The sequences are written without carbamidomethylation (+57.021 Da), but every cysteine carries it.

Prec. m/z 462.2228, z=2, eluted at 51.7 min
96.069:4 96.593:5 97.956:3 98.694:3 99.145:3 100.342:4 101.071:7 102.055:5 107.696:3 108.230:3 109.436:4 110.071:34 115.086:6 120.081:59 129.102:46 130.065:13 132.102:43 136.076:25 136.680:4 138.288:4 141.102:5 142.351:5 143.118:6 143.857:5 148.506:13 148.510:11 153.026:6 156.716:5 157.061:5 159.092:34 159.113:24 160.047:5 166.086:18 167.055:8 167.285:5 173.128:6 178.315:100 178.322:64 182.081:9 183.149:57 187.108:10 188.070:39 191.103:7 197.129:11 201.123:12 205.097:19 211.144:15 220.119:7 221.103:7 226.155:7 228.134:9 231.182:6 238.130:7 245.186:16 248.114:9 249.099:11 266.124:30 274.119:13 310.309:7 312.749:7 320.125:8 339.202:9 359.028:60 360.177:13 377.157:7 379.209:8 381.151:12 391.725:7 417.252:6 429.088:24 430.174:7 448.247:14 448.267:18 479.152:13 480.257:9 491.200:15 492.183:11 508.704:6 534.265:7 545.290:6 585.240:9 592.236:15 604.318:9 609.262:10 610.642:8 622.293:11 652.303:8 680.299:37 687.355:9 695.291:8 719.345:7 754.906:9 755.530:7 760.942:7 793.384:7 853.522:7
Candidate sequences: not identified

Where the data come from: The sample comes from Homo sapiens. The digesting enzyme was chymotrypsin. Fragmented using HCD.